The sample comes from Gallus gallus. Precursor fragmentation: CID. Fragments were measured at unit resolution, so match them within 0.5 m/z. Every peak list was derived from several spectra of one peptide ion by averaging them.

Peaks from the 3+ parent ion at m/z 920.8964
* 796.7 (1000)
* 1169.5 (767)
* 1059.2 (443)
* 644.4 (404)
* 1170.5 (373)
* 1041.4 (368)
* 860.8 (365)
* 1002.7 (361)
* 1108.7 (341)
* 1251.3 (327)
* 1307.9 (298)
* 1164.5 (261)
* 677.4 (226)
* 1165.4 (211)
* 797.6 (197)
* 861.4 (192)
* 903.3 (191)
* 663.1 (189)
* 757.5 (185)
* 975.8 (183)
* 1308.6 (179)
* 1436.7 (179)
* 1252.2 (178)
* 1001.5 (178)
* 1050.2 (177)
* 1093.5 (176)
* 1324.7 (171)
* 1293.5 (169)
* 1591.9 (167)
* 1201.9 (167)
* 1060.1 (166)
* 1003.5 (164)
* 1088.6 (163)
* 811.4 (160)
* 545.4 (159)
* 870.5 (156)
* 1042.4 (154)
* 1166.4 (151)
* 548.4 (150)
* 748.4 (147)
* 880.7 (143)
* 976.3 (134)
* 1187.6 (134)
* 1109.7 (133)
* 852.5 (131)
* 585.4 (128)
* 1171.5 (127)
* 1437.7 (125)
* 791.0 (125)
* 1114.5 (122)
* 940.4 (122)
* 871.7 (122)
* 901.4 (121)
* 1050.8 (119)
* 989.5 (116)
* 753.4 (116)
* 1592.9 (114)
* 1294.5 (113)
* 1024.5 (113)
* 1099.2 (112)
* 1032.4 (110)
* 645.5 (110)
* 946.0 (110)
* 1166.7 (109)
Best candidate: MLAAVVLLETKPGLPILMILVDAVLK (99%)
PTMs: none | Chemical formula: C130H230N28O32S2 | Cleavages seen: 18 of 25 | Protein: Vitellogenin-1 (VTG1, P87498) | Position in protein: 552-577 | Order not fixed by the main ion series: M1-A4, G13-L14, P15-I16, D22-A23
Peaks accounted for: y(5) = 545.4 | b(11) 2+ or b(6) = 585.4 | y(6) = 644.4 | y(6) isotope = 645.5 | y(12) 2+ = 663.1 | y(14) 2+ = 748.4 | y(7) = 757.5 | y(15) 2+ = 796.7 | b(8) = 811.4 | y(16) 2+ = 860.8 | y(8) = 870.5 | b(17) 2+ = 880.7 | b(9) = 940.4 | b(18) 2+ = 946.0 | y(18) 2+ = 975.8 | y(9) = 1001.5 | b(19) 2+ = 1002.7 | y(19) 2+ = 1032.4 | b(10) = 1041.4 | b(10) isotope = 1042.4 | b(20)-H2O 2+ = 1050.2 | b(20) 2+ = 1059.2 | y(20) 2+ = 1088.6 | b(21) 2+ = 1108.7 | y(10) = 1114.5 | b(11) = 1169.5 | b(11) isotope = 1170.5 | y(22) 2+ = 1187.6 | b(23) 2+ = 1201.9 | b(24) 2+ = 1251.3 | b(25) 2+ = 1307.9 | y(12) = 1324.7 | b(14) = 1436.7 | y(15) = 1591.9 | y(15) isotope = 1592.9